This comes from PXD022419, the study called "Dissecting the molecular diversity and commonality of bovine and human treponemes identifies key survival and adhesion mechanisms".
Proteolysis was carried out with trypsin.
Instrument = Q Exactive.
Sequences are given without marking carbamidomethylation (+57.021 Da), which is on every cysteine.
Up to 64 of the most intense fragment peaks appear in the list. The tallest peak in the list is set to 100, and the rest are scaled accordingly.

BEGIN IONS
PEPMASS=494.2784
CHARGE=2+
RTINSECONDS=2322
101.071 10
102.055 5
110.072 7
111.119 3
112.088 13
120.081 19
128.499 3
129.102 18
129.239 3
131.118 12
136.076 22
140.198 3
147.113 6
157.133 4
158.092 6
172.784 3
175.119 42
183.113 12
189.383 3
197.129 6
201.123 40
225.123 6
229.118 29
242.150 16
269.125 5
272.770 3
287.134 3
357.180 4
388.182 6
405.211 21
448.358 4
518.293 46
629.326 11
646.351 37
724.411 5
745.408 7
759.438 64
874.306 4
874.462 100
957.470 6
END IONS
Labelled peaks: 874.462 y7 | 759.438 y6 | 518.293 y4 | 175.119 y1 | 201.123 a2 | 646.351 y5 | 229.118 b2 | 405.211 y3 | 242.150 internal LQ | 112.088 imm(R-NH3) | 629.326 y5-NH3 | 101.071 imm(Q) | 388.182 y3-NH3 | 158.092 y1-NH3 | 102.055 imm(E) | 357.180 internal DLQ | 287.134 y2-NH3
Top hit: IDLQLTER
Posterior probability: 99%
Modified residues: none; Error: +2.6 ppm; Matched intensity: 74%; Source protein: Phosphopantetheine adenylyltransferase (coaD, S6A510); Protein positions: 157-164; Observed mass: 986.542 Da